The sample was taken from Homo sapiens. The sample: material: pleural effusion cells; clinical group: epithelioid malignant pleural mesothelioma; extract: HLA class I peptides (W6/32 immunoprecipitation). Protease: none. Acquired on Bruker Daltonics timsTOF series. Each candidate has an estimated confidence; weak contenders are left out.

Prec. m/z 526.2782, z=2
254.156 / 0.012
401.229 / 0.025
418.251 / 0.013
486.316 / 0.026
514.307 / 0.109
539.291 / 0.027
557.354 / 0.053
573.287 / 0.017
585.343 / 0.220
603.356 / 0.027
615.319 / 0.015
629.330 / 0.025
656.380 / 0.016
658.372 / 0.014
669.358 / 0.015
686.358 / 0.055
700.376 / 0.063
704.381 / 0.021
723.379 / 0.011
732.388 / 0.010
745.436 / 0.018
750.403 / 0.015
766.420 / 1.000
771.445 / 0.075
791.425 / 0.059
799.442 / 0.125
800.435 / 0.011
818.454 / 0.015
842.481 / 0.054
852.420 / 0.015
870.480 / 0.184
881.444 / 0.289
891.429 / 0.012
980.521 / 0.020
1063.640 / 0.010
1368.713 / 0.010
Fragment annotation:
766.420: y6
881.444: y7 +D
980.521: y8 +V
539.291: b5
686.358: b6 +F
799.442: b7 +L
870.480: b8 +A
658.372: a6
771.445: a7
842.481: a8
254.156: int. PR
401.229: int. PRF
514.307: int. PRFL
585.343: int. PRFLA
800.435: b7 M+1
Peptide call: AVDPRFLAY (secure, 99%)
PTMs: none; Calculated monoisotopic mass: 1050.5498 Da; Precursor mass error: -7.6 ppm; Intensity explained: 83%; Bond coverage: 7 of 8; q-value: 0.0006; Protein: Chromodomain-helicase-DNA-binding protein 8 (CHD8, Q9HCK8); Taxon: Homo sapiens; Measured neutral mass: 1050.542 Da